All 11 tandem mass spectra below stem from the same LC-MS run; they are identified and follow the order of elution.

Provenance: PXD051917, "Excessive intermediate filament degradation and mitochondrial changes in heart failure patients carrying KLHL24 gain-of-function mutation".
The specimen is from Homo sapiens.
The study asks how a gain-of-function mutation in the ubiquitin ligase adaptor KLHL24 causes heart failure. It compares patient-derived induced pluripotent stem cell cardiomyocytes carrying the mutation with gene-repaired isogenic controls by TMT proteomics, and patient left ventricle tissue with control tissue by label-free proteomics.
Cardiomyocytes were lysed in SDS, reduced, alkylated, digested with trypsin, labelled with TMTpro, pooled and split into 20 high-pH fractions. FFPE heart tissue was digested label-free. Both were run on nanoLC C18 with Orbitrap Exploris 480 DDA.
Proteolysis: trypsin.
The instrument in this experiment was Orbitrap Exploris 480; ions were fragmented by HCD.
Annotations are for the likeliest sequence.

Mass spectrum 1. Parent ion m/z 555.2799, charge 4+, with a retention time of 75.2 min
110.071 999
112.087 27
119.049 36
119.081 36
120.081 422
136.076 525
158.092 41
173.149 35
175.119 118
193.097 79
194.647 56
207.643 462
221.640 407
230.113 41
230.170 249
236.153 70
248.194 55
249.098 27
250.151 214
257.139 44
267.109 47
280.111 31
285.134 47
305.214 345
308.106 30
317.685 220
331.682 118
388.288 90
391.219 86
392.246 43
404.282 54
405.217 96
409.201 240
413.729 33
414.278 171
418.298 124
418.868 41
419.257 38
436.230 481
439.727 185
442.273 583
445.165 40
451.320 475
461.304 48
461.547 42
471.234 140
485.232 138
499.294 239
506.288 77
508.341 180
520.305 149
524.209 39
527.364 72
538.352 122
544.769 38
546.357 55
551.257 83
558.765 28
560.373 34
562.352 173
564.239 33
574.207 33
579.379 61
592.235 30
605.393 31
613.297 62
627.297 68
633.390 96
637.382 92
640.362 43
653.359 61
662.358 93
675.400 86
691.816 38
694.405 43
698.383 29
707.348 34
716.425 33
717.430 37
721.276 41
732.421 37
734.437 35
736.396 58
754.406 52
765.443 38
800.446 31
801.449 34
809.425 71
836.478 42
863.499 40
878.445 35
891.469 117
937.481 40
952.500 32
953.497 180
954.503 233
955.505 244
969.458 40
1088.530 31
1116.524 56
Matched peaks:
  451.320 y1 +K(+304.21)
  579.379 y2 +Q
  694.405 y3 +D
  765.443 y4 +A
  836.478 y5 +A
  442.273 b1 +(+304.21)-H
  221.640 b1^2
  499.294 b2 +G
  250.151 b2^2
  662.358 b3 +Y
  331.682 b3^2
  809.425 b4 +F
  405.217 b4^2
  969.458 b5 +C(+57.02)
  485.232 b5^2
  1116.524 b6 +F
  558.765 b6^2
  627.297 b7^2 +H
  691.816 b8^2 +E
  461.547 b8^3
  562.352 y2-17
  414.278 a1
  1088.530 a6
  249.098 internal HE-18
  257.139 internal FH-28
  267.109 internal HE
  280.111 internal FC(+57.02)-28
  285.134 internal FH
  308.106 internal FC(+57.02)
  445.165 internal C(+57.02)FH
  574.207 internal C(+57.02)FHE
  592.235 internal FC(+57.02)FH
  110.071 Imm-H
  120.081 Imm-F
  136.076 Imm-Y
  305.214 whole tag
Possible peptides: {"(+304.21)-HGYFC(+57.02)FHEAADQK(+304.21)": "99%"}
Elemental formula: C88[13C]14H146N22[15N]4O27S | Error: -0.8 ppm | Measured neutral mass: 2217.090 Da
Apparently also in the isolation window: (+304.21)-GGTLTQYEGK(+304.21) (3+), giving b2 419.257, y2 508.341, b3 520.305, b4 633.390, y3 637.382, b5 734.437, y4 800.446

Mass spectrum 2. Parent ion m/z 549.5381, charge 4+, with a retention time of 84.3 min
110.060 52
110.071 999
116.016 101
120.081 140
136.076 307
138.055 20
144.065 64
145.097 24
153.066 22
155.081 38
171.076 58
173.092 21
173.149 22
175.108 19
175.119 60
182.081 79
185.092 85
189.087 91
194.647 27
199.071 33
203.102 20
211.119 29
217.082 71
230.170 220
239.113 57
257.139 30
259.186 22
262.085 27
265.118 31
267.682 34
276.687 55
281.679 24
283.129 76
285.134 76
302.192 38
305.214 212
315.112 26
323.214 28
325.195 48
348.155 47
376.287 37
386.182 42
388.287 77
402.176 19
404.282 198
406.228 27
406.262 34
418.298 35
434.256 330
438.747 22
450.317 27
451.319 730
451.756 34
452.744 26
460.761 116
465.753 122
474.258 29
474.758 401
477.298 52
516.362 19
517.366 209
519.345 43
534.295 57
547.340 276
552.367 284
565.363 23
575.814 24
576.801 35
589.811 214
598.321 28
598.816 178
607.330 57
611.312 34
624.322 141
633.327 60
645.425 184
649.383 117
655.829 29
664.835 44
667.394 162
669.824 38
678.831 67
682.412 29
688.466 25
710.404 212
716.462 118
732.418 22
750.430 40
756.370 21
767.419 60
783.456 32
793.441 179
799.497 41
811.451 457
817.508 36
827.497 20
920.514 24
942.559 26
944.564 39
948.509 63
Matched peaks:
  451.319 y1 +K(+304.21)
  552.367 y2 +T
  276.687 y2^2
  667.394 y3 +D
  624.322 y8^2
  434.256 b1 +(+304.21)-E
  547.340 b2 +I
  710.404 b3 +Y
  811.451 b4 +T
  948.509 b5 +H
  474.758 b5^2
  598.816 b7^2 +FT
  678.831 b8^2 +C(+57.02)
  267.682 y2-18^2
  649.383 y3-18
  325.195 y3-18^2
  750.430 y4-18
  793.441 b4-18
  465.753 b5-18^2
  589.811 b7-18^2
  669.824 b8-18^2
  406.262 a1
  519.345 a2
  682.412 a3
  783.456 a4
  920.514 a5
  145.097 internal AT-28
  155.081 internal AT-18
  173.092 internal AT
  189.087 internal TD-28
  199.071 internal TD-18
  211.119 internal TH-28
  217.082 internal TD
  239.113 internal TH
  257.139 internal HF-28
  262.085 internal TC(+57.02)
  265.118 internal YT
  285.134 internal HF
  386.182 internal THF
  402.176 internal YTH
  110.071 Imm-H
  120.081 Imm-F
  136.076 Imm-Y
  305.214 whole tag
Possible peptides: {"(+304.21)-EIYTHFTC(+57.02)ATDTK(+304.21)": "99%"}
Elemental formula: C85[13C]14H153N19[15N]4O30S | Error: +0.3 ppm | Measured neutral mass: 2194.123 Da

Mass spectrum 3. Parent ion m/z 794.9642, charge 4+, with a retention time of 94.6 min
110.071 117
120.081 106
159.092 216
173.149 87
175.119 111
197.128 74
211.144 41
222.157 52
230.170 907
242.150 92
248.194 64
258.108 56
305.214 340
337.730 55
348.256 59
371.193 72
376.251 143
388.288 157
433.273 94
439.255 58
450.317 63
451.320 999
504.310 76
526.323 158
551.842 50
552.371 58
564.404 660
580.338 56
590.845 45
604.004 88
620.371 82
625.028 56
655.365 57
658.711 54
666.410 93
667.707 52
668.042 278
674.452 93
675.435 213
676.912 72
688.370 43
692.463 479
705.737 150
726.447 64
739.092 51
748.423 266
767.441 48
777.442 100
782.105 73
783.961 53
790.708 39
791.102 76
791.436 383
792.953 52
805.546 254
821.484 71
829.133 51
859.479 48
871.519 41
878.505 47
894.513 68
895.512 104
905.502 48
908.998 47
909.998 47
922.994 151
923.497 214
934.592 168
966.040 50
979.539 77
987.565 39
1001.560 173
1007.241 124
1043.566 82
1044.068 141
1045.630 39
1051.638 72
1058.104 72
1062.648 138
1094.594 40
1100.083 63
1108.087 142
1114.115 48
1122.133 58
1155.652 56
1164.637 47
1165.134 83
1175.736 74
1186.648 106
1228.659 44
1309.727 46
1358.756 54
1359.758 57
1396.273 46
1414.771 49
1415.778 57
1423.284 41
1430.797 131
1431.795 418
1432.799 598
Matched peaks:
  451.320 y1 +K(+304.21)
  564.404 y2 +L
  692.463 y3 +Q
  805.546 y4 +I
  934.592 y5 +E
  1062.648 y6 +Q
  1175.736 y7 +I
  376.251 b1 +(+304.21)-A
  504.310 b2 +Q
  1051.638 b4 +K(+304.21)D
  526.323 b4^2
  590.845 b5^2 +E
  1309.727 b6 +E
  655.365 b6^2
  871.519 b7^2 +K(+304.21)
  625.028 b8^3 +M
  1001.560 b9^2 +E
  668.042 b9^3
  1058.104 b10^2 +I
  705.737 b10^3
  1122.133 b11^2 +Q
  748.423 b11^3
  1186.648 b12^2 +E
  791.436 b12^3
  829.133 b13^3 +I
  674.452 y3-18
  675.435 y3-17
  1045.630 y6-17
  348.256 a1
  790.708 prec-17^4
  242.150 internal IQ
  258.108 internal QE
  371.193 internal EIQ
  305.214 whole tag
Possible peptides: {"(+304.21)-AQK(+304.21)DEEK(+304.21)MEIQEIQLK(+304.21)": "99%"}
Elemental formula: C115[13C]28H242N26[15N]8O42S | Error: +0.3 ppm | Measured neutral mass: 3175.828 Da

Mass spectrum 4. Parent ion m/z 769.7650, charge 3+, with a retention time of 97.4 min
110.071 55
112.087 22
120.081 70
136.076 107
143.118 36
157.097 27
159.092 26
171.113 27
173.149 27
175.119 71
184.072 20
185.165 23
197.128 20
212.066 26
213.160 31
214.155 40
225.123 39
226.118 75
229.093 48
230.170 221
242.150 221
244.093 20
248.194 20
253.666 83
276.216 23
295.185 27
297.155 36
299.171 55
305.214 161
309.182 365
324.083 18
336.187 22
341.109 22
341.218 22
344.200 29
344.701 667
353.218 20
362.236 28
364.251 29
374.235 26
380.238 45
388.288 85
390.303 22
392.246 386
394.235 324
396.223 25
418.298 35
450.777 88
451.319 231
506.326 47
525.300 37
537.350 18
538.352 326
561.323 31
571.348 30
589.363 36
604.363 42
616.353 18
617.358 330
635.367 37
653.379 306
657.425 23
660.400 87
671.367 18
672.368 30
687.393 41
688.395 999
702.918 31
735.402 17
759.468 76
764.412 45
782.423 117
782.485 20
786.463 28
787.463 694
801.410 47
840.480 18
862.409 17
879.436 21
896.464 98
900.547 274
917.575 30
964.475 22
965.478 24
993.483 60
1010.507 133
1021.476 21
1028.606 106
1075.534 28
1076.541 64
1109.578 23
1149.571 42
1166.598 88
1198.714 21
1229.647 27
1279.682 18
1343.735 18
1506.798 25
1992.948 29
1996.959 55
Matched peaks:
  451.319 y1 +K(+304.21)
  538.352 y2 +S
  653.379 y3 +D
  782.423 y4 +E
  896.464 y5 +N
  1010.507 y6 +N
  1109.578 y7 +V
  1166.598 y8 +G
  1279.682 y9 +L
  392.246 b1 +(+304.21)-S
  617.358 b3 +PQ
  688.395 b4 +A
  787.463 b5 +V
  900.547 b6 +L
  1028.606 b7 +Q
  1198.714 b9 +LG
  635.367 y3-18
  764.412 y4-18
  879.436 y5-17
  993.483 y6-17
  1149.571 y8-17
  671.367 b4-17
  364.251 a1
  589.363 a3
  660.400 a4
  759.468 a5
  143.118 internal AV-28
  157.097 internal GV
  171.113 internal AV
  185.165 internal VL-28
  213.160 internal VL
  214.155 internal LQ-28
  226.118 internal PQ
  229.093 internal NN
  242.150 internal LQ
  244.093 internal NE
  297.155 internal PQA
  299.171 internal QAV
  341.218 internal VLQ
  396.223 internal PQAV
  305.214 whole tag
Possible peptides: {"(+304.21)-SPQAVLQLGVNNEDSK(+304.21)": "99%"}
Elemental formula: C87[13C]14H169N23[15N]4O33 | Error: +0.2 ppm | Measured neutral mass: 2306.273 Da
Apparently also in the isolation window: (+304.21)-GYFEYIEENK(+304.21)YSR (3+), giving y1 175.119, b2 525.300, b3 672.368, b4 801.410, b5 964.475, y7 1229.647

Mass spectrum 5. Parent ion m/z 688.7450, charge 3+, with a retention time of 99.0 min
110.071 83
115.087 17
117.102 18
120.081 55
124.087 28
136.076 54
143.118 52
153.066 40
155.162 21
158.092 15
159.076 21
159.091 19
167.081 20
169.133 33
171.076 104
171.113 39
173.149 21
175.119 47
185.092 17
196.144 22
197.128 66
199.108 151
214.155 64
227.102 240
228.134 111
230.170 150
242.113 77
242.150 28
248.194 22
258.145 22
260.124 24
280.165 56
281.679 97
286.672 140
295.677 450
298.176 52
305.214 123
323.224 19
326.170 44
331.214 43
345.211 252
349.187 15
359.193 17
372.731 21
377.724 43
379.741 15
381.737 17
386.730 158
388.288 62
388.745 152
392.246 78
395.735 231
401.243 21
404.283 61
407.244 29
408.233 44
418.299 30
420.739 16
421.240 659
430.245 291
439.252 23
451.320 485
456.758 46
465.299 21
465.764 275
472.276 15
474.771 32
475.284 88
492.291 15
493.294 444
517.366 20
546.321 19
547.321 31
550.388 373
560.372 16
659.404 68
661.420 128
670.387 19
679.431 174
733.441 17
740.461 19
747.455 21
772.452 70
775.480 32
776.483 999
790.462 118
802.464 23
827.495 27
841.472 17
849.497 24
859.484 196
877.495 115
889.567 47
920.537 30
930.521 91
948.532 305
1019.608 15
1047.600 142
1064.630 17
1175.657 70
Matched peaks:
  451.320 y1 +K(+304.21)
  550.388 y2 +V
  679.431 y3 +E
  776.483 y4 +P
  388.745 y4^2
  889.567 y5 +I
  392.246 b1 +(+304.21)-S
  493.294 b2 +T
  790.462 b5 +PVT
  877.495 b6 +S
  948.532 b7 +A
  1047.600 b8 +V
  1175.657 b9 +Q
  661.420 y3-18
  331.214 y3-18^2
  379.741 y4-18^2
  475.284 b2-18
  772.452 b5-18
  859.484 b6-18
  930.521 b7-18
  465.299 a2
  849.497 a6
  920.537 a7
  1019.608 a8
  143.118 internal AV-28
  159.076 internal SA
  169.133 internal PV-28
  171.113 internal AV
  197.128 internal PV
  199.108 internal TP
  214.155 internal QI-28
  227.102 internal PE
  228.134 internal VQ
  242.113 internal TSA-18
  242.150 internal QI
  258.145 internal SAV
  260.124 internal TSA
  280.165 internal TPV-18
  298.176 internal TPV
  326.170 internal PEV
  359.193 internal VTSA
  439.252 internal IPEV
  305.214 whole tag
Possible peptides: {"(+304.21)-STPVTSAVQIPEVK(+304.21)": "99%"}
Elemental formula: C80[13C]14H160N18[15N]4O28 | Error: +0.4 ppm | Measured neutral mass: 2063.213 Da

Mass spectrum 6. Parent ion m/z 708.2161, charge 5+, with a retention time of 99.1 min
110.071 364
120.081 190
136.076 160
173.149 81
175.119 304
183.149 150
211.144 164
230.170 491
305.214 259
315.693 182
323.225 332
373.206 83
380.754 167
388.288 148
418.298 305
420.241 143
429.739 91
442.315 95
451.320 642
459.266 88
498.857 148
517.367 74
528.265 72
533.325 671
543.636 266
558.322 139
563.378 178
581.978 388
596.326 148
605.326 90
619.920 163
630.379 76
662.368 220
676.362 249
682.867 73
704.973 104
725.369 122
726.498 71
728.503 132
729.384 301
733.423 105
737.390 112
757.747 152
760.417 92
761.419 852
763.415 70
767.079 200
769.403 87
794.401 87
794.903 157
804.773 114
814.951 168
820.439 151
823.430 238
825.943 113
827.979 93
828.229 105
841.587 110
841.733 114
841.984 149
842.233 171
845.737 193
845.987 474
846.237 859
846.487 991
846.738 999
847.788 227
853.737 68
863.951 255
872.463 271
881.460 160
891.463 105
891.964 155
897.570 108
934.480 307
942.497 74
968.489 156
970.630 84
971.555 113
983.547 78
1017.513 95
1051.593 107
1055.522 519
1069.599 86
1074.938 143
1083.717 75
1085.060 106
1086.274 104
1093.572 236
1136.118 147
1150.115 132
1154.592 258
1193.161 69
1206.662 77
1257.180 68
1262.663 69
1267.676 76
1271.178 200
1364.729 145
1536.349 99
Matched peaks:
  451.320 y1 +K(+304.21)
  442.315 y2^2 +K(+304.21)
  498.857 y3^2 +I
  563.378 y4^2 +E
  619.920 y5^2 +L
  704.973 y7^2 +GL
  897.570 y12^2
  418.298 b1 +(+304.21)-I
  517.367 b2 +V
  380.754 b4^2 +SR
  558.322 b7^2 +PEE
  814.951 b11^2
  543.636 b11^3
  872.463 b12^2 +D
  581.978 b12^3
  1093.572 b18^2
  729.384 b18^3
  1150.115 b19^2 +L
  767.079 b19^3
  1206.662 b20^2 +L
  804.773 b20^3
  1271.178 b21^2 +E
  847.788 b21^3
  863.951 b12-17^2
  1085.060 b18-17^2
  1262.663 b21-17^2
  305.214 whole tag
Possible peptides: {"(+304.21)-IVSRPEELREDDVGTGAGLLEIK(+304.21)K(+304.21)": "99%"}
Elemental formula: C137[13C]21H269N35[15N]6O48 | Error: +1.3 ppm | Measured neutral mass: 3536.044 Da
Apparently also in the isolation window: (+304.21)-DIPMPLVSSGVEHGNLR (3+), giving y1 175.119, y4 459.266, b2 533.325, y5 596.326, b3 630.379, y6 725.369, b4 761.419, y8 881.460, y9 968.489, b6 971.555, y10 1055.522, y11 1154.592, y12 1267.676, y13 1364.729

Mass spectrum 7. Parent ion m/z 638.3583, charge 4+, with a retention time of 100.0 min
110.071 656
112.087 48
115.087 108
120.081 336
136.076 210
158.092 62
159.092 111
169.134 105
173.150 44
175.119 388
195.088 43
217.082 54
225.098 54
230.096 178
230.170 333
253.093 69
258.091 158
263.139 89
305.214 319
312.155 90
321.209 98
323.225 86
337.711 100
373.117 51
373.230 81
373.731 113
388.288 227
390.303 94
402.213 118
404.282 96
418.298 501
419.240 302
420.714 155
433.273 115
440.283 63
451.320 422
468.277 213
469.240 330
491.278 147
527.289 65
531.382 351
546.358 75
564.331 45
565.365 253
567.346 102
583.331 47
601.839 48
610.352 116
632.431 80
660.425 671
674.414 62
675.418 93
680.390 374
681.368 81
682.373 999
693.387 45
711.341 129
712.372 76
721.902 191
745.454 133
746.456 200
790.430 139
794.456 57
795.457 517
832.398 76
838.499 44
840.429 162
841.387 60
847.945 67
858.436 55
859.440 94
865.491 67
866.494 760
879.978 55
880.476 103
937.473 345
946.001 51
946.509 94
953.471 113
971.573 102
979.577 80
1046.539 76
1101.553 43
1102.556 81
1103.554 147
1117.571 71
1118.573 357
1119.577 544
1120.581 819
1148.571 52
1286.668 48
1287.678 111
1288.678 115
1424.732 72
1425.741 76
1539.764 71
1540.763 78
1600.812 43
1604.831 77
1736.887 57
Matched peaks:
  175.119 y1 +R
  419.240 y3 +PF
  711.341 y5 +YE
  953.471 y7 +IE
  693.387 y8^2 +K(+304.21)
  721.902 y9^2 +G
  790.430 y10^2 +H
  527.289 y10^3
  847.945 y11^2 +D
  946.001 y13^2 +PV
  418.298 b1 +(+304.21)-L
  531.382 b2 +L
  660.425 b3 +E
  971.573 b6 +PVD
  583.331 b8^2 +HG
  158.092 y1-17
  402.213 y3-17
  390.303 a1
  632.431 a3
  312.155 internal PVD
  838.499 internal K(+304.21)IEY
  110.071 Imm-H
  112.087 Imm-R-17
  120.081 Imm-F
  136.076 Imm-Y
  305.214 whole tag
  946.509 y13^2 13C
Possible peptides: {"(+304.21)-LLEPVDHGK(+304.21)IEYEPFR": "99%"}
Elemental formula: C106[13C]14H186N24[15N]4O32 | Error: -3.8 ppm | Measured neutral mass: 2549.404 Da

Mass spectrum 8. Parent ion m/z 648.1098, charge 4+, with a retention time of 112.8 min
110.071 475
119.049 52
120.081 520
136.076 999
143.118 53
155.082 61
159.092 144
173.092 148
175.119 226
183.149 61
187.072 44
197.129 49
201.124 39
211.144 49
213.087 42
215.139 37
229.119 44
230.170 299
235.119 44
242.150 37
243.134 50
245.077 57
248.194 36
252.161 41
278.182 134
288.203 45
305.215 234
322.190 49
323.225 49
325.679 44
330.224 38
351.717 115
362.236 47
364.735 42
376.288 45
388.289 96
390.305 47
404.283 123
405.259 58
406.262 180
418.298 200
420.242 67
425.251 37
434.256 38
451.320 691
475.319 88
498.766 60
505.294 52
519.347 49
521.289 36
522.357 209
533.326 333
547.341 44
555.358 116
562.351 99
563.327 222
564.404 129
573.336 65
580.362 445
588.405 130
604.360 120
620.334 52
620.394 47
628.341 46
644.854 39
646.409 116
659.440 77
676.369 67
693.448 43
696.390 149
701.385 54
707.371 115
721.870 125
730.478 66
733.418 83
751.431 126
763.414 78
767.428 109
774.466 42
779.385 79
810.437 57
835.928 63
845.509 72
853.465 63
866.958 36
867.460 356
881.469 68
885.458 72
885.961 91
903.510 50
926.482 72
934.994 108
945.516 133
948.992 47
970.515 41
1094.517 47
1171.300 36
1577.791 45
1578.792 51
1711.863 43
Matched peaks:
  451.320 y1 +K(+304.21)
  580.362 y2 +E
  693.448 y3 +I
  404.283 b1 +(+304.21)-V
  533.326 b2 +E
  646.409 b3 +L
  774.466 b4 +Q
  903.510 b5 +E
  701.385 b9^2
  810.437 b11^2 +FA
  867.460 b12^2 +N
  948.992 b13^2 +Y
  562.351 y2-18
  420.242 y4-17^2
  376.288 a1
  120.081 Imm-F
  136.076 Imm-Y
  305.215 whole tag
Possible peptides: {"(+304.21)-VELQELNDRFANYIEK(+304.21)": "99%"}
Elemental formula: C104[13C]14H187N25[15N]4O35 | Error: +0.2 ppm | Measured neutral mass: 2588.410 Da

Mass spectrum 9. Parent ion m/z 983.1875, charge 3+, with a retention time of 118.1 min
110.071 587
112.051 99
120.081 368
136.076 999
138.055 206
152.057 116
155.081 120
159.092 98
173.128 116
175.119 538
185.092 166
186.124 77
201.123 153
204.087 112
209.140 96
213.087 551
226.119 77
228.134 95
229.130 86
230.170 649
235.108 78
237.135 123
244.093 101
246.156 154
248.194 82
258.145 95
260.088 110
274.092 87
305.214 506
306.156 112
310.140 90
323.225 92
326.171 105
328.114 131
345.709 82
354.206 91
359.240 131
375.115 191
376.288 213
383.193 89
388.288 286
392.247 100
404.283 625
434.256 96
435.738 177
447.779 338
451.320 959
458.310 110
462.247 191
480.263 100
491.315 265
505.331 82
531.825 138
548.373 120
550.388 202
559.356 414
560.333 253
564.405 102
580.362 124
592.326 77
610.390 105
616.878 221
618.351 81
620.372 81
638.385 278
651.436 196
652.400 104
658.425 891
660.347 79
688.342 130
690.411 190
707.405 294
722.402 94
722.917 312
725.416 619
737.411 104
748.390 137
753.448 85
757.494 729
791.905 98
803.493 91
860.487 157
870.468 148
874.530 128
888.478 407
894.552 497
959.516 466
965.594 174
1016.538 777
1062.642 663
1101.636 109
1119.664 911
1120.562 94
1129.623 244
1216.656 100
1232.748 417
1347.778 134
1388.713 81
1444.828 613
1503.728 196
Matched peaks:
  175.119 y1 +R
  246.156 y2 +A
  359.240 y3 +I
  458.310 y4 +V
  559.356 y5 +T
  658.425 y6 +V
  757.494 y7 +V
  894.552 y8 +H
  447.779 y8^2
  965.594 y9 +A
  1062.642 y10 +P
  531.825 y10^2
  1119.664 y11 +G
  560.333 y11^2
  1232.748 y12 +L
  616.878 y12^2
  1347.778 y13 +D
  1444.828 y14 +P
  722.917 y14^2
  404.283 b1 +(+304.21)-V
  491.315 b2 +S
  638.385 b3 +F
  725.416 b4 +S
  888.478 b5 +Y
  959.516 b6 +A
  1016.538 b7 +G
  1129.623 b8 +L
  1216.656 b9 +S
  1388.713 b11 +GD
  1503.728 b12 +D
  229.130 y2-17
  620.372 b3-18
  707.405 b4-18
  870.468 b5-18
  376.288 a1
  610.390 a3
  860.487 a5
  155.081 internal GP
  173.128 internal LS-28
  185.092 internal DP-28
  201.123 internal LS
  209.140 internal HV-28
  213.087 internal DP
  226.119 internal GPA
  235.108 internal SF
  237.135 internal HV
  258.145 internal GLS
  260.088 internal SGD
  306.156 internal PAH
  326.171 internal PDL
  328.114 internal DDP
  375.115 internal SGDD
  383.193 internal PDLG
  110.071 Imm-H
  120.081 Imm-F
  136.076 Imm-Y
  305.214 whole tag
Possible peptides: {"(+304.21)-VSFSYAGLSGDDPDLGPAHVVTVIAR": "99%"}
Elemental formula: C126[13C]7H208N32[15N]2O41 | Error: -0.2 ppm | Measured neutral mass: 2946.541 Da

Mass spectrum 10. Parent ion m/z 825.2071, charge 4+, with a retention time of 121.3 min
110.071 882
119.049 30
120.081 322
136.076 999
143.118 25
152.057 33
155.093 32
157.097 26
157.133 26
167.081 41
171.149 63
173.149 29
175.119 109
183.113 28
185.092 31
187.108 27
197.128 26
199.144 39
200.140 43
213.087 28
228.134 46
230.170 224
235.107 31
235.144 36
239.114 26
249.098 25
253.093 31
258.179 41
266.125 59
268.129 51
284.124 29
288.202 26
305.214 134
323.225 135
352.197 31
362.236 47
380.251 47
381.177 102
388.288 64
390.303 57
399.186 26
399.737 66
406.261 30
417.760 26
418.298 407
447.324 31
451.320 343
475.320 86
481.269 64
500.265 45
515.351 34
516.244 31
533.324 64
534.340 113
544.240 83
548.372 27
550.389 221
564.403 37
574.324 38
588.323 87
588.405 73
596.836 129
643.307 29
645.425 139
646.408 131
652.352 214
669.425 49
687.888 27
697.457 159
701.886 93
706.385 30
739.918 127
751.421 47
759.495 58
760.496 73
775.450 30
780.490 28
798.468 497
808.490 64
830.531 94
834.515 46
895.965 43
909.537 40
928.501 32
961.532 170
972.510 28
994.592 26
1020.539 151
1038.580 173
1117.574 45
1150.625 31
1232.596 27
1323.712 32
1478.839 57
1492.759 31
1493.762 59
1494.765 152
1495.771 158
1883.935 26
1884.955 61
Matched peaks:
  175.119 y1 +R
  288.202 y2 +L
  534.340 y4 +FV
  706.385 y6 +GD
  1478.839 y10
  739.918 y10^2
  928.501 y13^2 +TFE
  1020.539 y15^2 +PS
  418.298 b1 +(+304.21)-L
  515.351 b2 +P
  669.425 b4 +PG
  798.468 b5 +E
  961.532 b6 +Y
  390.303 a1
  284.124 internal PGE
  381.177 internal PPGE
  544.240 internal PPGEY
  643.307 internal PPGEYV
  120.081 Imm-F
  136.076 Imm-Y
  305.214 whole tag
Possible peptides: {"(+304.21)-LPPGEYVVVPSTFEPNK(+304.21)EGDFVLR": "99%"}
Elemental formula: C141[13C]14H239N31[15N]4O43 | Error: +1.5 ppm | Measured neutral mass: 3296.799 Da

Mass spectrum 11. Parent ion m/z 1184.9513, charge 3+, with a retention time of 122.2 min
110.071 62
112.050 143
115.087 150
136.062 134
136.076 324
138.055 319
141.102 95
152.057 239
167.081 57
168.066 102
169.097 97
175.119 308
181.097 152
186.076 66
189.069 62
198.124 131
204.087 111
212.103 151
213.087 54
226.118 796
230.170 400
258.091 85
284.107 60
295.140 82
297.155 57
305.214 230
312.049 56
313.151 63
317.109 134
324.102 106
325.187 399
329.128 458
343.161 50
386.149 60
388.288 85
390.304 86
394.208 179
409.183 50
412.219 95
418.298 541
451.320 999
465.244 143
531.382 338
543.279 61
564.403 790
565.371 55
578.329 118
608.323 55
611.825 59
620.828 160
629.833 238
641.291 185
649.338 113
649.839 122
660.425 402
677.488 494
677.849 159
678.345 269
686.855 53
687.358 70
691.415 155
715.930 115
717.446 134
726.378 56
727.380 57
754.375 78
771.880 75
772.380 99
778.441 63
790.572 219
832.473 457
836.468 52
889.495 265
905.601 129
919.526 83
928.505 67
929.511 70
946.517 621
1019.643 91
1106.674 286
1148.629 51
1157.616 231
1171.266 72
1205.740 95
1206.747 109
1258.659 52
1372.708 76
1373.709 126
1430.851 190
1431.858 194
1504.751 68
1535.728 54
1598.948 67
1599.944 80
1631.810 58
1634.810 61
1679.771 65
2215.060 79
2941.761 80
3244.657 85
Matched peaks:
  451.320 y1 +K(+304.21)
  564.403 y2 +L
  677.488 y3 +L
  790.572 y4 +L
  905.601 y5 +D
  1019.643 y6 +N
  1106.674 y7 +S
  1205.740 y8 +V
  1430.851 y10 +PQ
  715.930 y10^2
  1598.948 y12 +PA
  418.298 b1 +(+304.21)-L
  531.382 b2 +L
  660.425 b3 +E
  717.446 b4 +G
  832.473 b5 +D
  889.495 b6 +G
  946.517 b7 +G
  1157.616 b9 +PN
  1258.659 b10 +T
  1372.708 b12 +GG
  1631.810 b15 +MGA
  928.505 b7-18
  390.304 a1
  141.102 internal PA-28
  169.097 internal PA
  189.069 internal GM
  198.124 internal PQ-28
  212.103 internal PN
  226.118 internal PQ
  258.091 internal C(+57.02)P
  295.140 internal PNT-18
  297.155 internal APQ
  313.151 internal PNT
  317.109 internal SND
  324.102 internal YC(+57.02)
  325.187 internal PQV
  329.128 internal C(+57.02)PA
  343.161 internal NDL
  394.208 internal PAPQ
  412.219 internal PQVS
  641.291 internal PQVSND
  136.076 Imm-Y
  305.214 whole tag
  929.511 b7-18 13C
  1206.747 y8 13C
  1373.709 b12 13C
  1431.858 y10 13C
  1599.944 y12 13C
Possible peptides: {"(+304.21)-LLEGDGGPNTGGMGAYC(+57.02)PAPQVSNDLLLK(+304.21)": "99%"}
Elemental formula: C142[13C]14H252N36[15N]4O49S2 | Error: +2.0 ppm | Measured neutral mass: 3551.832 Da